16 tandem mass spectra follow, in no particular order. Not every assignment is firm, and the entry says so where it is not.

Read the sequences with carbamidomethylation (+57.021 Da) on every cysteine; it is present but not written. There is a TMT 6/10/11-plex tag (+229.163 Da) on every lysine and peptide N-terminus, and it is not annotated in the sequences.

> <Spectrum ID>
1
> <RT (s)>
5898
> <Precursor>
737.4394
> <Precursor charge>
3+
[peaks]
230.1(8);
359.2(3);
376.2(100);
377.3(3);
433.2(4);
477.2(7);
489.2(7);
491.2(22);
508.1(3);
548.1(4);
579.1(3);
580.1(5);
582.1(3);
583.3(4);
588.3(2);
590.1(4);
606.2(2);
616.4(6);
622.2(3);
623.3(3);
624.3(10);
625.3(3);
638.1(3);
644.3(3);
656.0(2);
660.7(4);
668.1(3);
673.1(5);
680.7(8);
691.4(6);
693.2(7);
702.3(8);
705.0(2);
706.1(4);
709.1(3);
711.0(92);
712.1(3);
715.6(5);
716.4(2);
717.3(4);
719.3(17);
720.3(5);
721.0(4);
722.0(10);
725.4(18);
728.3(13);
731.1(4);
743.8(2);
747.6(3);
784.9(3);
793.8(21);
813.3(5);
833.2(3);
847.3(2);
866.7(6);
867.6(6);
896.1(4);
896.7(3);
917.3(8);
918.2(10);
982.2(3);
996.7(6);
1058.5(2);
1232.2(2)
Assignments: none made
ID: unknown

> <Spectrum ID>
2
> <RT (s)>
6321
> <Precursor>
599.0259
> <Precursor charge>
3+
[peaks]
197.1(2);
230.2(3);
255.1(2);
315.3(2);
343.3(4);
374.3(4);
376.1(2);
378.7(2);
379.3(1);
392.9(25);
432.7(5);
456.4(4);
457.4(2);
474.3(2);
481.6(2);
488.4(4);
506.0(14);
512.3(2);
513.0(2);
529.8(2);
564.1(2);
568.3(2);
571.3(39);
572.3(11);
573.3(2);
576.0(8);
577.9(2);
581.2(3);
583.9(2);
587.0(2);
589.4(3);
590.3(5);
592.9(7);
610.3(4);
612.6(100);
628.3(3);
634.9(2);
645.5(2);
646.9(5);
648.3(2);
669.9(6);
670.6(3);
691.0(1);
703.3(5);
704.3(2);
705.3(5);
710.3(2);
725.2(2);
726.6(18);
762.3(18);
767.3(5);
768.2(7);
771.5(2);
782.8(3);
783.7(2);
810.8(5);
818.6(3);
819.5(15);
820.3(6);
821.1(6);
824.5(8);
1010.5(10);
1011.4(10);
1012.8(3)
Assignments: none made
ID: no peptide assigned

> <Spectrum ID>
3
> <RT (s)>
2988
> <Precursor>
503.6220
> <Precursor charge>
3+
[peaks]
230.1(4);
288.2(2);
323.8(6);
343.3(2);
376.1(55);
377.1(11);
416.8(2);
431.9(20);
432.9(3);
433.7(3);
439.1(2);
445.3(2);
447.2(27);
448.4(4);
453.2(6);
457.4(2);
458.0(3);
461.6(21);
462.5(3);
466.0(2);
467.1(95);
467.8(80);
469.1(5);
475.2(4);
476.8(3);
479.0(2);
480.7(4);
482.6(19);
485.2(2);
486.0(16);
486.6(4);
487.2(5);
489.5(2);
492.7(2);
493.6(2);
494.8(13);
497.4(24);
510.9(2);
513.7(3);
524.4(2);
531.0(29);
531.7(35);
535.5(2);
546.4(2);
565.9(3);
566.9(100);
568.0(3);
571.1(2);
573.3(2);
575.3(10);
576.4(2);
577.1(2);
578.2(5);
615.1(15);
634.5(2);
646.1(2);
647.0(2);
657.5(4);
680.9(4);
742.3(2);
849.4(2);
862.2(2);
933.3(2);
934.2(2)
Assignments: y1 +K = 376.1; y2 +A = 447.2; y8²⁺ = 566.9; b5²⁺ = 431.9; b6²⁺ +A = 467.1; b7²⁺ +E = 531.7; p-H2O³⁺ = 497.4; y2 isotope = 448.4
ID: M[+15.9949]ERTVAEAK - 40%

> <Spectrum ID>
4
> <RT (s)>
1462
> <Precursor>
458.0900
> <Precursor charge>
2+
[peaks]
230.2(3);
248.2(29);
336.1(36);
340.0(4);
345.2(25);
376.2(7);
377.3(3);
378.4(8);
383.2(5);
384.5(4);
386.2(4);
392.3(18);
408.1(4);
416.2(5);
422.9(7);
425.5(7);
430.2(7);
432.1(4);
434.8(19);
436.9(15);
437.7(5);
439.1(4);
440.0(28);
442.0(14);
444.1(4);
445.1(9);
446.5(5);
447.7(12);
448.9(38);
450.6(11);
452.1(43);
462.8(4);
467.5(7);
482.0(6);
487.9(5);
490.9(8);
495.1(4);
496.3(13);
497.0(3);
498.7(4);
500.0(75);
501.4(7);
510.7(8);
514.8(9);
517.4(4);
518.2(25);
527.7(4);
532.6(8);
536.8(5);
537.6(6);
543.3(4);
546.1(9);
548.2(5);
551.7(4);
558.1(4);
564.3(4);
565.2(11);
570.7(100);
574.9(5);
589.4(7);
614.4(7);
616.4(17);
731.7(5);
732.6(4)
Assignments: none made
ID: unknown

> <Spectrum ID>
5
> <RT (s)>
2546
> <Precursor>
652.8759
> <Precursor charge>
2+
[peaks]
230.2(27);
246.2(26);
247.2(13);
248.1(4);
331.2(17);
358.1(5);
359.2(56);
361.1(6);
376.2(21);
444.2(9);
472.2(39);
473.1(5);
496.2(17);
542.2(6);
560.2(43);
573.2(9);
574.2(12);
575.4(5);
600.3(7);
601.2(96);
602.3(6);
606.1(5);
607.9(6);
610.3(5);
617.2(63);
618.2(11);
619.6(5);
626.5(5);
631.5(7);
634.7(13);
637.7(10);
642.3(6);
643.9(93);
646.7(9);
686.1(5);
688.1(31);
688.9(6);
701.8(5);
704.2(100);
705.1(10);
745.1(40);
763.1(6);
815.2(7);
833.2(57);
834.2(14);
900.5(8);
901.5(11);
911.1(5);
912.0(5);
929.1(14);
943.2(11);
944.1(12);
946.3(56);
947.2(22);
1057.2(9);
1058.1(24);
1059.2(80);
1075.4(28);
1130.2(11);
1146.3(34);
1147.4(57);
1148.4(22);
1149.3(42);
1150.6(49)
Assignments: y1 +K = 376.2; y3 +PS = 560.2; y4 +G = 617.2; y5 +S = 704.2; y6 +E = 833.2; y7 +I = 946.3; b1 +E = 359.2; b2 +I = 472.2; b3 +E = 601.2; b4 +S = 688.1; b5 +G = 745.1; b7 +PS = 929.1; y1-H2O = 358.1; y3-H2O = 542.2; y4-NH3 = 600.3; y5-H2O = 686.1; y6-H2O = 815.2; b7-H2O = 911.1; a1 = 331.2; a2 = 444.2; a3 = 573.2; p-H2O²⁺ = 643.9; b2 isotope = 473.1; b3 isotope = 602.3; y4 isotope = 618.2; y5 isotope = 705.1; y6 isotope = 834.2; y7 isotope = 947.2
ID: EIESGPSK - 85%

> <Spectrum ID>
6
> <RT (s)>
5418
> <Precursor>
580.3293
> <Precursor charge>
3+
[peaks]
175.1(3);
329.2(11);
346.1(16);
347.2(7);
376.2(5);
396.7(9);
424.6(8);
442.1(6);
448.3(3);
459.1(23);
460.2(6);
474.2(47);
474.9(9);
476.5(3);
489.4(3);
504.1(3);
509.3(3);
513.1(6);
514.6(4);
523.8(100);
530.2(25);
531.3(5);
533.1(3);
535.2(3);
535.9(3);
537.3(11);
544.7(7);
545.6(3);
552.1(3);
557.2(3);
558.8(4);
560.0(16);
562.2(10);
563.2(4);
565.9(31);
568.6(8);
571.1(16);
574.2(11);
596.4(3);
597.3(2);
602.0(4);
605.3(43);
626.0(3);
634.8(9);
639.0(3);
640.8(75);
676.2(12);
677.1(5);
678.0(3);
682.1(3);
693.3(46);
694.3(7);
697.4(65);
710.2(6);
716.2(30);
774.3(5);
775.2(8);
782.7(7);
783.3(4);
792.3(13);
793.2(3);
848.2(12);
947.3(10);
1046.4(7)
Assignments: none made
ID: no confident match

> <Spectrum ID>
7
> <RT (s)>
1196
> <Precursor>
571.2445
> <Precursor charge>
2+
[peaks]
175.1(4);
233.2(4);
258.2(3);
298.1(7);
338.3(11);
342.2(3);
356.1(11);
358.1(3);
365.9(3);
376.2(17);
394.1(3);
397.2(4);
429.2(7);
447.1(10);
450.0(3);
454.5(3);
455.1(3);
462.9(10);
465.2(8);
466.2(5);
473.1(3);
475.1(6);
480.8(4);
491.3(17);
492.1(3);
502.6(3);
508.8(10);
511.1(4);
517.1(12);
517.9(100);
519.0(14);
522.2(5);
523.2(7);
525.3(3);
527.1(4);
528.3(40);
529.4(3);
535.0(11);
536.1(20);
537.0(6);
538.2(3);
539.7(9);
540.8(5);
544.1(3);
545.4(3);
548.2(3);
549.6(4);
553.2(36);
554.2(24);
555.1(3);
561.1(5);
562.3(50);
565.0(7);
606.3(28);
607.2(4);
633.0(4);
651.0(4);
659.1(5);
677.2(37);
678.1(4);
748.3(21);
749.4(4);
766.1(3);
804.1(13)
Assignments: none made
ID: no confident match

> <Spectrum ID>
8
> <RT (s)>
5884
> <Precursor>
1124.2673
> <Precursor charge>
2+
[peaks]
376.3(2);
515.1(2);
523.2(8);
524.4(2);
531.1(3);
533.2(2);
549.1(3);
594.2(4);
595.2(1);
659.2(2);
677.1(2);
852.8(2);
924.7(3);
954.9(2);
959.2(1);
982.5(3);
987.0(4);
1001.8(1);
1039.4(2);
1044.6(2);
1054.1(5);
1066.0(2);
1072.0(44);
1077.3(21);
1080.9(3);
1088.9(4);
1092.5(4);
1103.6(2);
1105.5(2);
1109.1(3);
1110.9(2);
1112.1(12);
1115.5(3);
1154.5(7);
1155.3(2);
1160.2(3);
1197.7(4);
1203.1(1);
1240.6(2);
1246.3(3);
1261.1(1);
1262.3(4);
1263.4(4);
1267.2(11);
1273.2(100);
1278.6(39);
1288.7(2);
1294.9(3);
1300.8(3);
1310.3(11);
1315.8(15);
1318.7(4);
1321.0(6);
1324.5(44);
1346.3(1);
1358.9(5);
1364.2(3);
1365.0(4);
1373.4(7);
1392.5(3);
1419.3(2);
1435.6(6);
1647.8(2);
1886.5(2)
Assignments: none made
ID: none found

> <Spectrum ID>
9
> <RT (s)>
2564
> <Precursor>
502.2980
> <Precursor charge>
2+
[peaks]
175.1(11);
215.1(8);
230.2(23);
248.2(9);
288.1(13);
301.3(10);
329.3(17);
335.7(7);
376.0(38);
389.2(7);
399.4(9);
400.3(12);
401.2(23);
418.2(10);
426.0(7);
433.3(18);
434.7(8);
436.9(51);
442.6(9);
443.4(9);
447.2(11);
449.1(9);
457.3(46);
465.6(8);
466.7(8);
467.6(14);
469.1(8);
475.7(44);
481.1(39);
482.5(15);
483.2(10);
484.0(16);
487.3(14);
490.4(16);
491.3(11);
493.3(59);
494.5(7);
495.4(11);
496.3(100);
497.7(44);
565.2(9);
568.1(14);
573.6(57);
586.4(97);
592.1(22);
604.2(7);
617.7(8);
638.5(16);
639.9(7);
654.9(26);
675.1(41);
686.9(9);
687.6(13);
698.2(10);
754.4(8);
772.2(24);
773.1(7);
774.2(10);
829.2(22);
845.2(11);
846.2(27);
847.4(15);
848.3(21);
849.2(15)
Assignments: y1 +R = 175.1; y3 +WG = 418.2; y5 +SV = 604.2; y6 +A = 675.1; b3 +VAS = 487.3; b4 +V = 586.4; b5 +W = 772.2; b6 +G = 829.2; y2-NH3 = 215.1; b3-H2O = 469.1; b4-H2O = 568.1; b5-H2O = 754.4; p-H2O²⁺ = 493.3; b5 isotope = 773.1
ID: VASVWGR - 75%

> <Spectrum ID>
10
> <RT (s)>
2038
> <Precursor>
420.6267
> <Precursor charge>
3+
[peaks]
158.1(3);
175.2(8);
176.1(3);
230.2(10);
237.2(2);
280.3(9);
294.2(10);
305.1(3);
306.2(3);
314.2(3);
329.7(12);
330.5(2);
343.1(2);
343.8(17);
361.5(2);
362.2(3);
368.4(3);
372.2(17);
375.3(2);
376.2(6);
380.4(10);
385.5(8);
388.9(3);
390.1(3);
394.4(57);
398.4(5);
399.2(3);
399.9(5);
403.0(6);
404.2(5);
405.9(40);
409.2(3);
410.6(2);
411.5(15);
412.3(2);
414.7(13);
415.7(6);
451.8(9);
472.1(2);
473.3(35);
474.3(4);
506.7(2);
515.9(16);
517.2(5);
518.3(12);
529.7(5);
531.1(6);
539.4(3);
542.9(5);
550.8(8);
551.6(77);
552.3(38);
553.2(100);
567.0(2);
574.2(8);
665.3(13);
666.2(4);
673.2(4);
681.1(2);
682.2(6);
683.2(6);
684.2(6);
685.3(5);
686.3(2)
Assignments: none made
ID: unassigned

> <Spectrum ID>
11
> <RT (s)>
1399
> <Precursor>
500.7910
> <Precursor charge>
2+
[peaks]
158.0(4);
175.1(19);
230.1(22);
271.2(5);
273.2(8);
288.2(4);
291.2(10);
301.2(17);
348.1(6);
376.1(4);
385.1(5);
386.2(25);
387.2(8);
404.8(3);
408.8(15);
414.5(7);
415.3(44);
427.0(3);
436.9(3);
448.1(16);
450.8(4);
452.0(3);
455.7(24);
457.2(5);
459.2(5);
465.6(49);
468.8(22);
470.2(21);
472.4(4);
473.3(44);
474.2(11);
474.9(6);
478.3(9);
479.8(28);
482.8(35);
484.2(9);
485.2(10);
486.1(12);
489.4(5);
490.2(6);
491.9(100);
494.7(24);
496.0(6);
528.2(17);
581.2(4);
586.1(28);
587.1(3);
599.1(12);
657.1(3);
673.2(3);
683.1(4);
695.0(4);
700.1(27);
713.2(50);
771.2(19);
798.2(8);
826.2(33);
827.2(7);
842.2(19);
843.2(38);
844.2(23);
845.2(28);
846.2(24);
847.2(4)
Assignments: y1 +R = 175.1; y2 +I = 288.2; y5 +PSN = 586.1; y6 +N = 700.1; b1 +A = 301.2; b2 +N = 415.3; b4 +PS = 599.1; b5 +N = 713.2; b6 +I = 826.2; y1-NH3 = 158.0; y2-NH3 = 271.2; y3-NH3 = 385.1; b4-H2O = 581.2; a1 = 273.2; a3 = 484.2; p-H2O²⁺ = 491.9; y5 isotope = 587.1; b6 isotope = 827.2
ID: ANPSNIR - 85%

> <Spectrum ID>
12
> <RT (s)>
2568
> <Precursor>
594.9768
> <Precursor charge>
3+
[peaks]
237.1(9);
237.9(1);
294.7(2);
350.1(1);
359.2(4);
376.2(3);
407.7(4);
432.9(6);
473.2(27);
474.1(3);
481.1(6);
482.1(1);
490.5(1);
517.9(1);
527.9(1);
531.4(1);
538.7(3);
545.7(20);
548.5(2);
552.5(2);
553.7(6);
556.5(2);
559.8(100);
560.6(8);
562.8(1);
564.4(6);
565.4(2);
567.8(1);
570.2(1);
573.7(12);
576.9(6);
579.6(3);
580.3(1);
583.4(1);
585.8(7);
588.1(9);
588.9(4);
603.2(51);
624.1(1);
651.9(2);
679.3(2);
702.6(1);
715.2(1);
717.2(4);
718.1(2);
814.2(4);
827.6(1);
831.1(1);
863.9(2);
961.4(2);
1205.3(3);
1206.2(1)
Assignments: none made
ID: no reliable match

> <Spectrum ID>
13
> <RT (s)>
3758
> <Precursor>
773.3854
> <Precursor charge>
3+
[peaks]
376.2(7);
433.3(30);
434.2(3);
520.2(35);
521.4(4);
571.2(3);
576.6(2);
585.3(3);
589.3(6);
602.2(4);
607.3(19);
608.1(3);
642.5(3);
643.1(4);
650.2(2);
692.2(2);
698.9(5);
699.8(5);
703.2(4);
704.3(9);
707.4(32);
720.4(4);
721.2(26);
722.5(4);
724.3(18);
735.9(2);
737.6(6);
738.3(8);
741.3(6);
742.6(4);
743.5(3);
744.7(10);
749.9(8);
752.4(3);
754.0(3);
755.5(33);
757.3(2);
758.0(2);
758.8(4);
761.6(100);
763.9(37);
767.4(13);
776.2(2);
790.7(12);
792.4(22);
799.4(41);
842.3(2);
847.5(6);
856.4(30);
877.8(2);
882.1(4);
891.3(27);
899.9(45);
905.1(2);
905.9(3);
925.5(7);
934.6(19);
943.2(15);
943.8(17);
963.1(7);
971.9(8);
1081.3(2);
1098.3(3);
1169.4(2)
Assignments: none made
ID: none found

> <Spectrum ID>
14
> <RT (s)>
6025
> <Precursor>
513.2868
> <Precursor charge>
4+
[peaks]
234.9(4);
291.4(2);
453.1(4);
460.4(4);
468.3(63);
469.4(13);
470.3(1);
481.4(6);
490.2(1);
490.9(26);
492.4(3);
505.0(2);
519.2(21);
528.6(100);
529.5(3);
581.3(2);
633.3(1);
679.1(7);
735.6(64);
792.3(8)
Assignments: y4 = 468.3; y4²⁺ = 234.9; y5²⁺ +I = 291.4; b9²⁺ = 679.1; b9³⁺ = 453.1; b10²⁺ +I = 735.6; b10³⁺ = 490.9; b11²⁺ +I = 792.3; b11³⁺ = 528.6; y4 isotope = 469.4
ID: VFFHHGELCIIPVPR - 60%

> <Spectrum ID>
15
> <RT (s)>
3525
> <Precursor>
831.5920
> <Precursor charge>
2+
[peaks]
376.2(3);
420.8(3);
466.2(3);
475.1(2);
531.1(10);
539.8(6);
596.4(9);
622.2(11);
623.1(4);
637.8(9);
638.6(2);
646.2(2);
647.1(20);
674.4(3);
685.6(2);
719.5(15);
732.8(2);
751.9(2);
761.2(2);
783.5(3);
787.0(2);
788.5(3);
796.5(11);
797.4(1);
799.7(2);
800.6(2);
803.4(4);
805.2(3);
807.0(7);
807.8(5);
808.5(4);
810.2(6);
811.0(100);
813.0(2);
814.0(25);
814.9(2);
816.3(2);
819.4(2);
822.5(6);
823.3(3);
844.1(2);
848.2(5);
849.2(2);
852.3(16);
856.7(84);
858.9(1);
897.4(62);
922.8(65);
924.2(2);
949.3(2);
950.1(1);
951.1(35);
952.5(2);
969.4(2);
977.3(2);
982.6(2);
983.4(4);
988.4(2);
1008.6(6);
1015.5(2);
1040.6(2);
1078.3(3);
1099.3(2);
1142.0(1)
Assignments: none made
ID: no reliable match

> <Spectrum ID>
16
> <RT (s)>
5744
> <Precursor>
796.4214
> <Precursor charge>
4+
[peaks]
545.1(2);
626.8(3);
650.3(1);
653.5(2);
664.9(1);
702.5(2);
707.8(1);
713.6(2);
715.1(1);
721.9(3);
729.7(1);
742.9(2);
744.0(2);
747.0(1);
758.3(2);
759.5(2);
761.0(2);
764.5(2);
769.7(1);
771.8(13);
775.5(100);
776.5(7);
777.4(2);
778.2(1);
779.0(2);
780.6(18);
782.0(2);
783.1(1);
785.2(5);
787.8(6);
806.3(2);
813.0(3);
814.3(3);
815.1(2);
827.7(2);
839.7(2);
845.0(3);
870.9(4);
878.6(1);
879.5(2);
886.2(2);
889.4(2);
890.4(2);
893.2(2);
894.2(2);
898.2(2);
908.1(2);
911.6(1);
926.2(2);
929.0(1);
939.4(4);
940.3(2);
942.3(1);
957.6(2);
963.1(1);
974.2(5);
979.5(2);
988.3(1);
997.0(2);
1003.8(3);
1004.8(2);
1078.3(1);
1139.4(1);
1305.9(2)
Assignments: none made
ID: unknown

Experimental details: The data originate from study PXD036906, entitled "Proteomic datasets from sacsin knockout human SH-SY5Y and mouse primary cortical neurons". The sample under study is from Mus musculus. The protease here was trypsin. Fragmentation type: CID. Fragment tolerance: 0.5 m/z.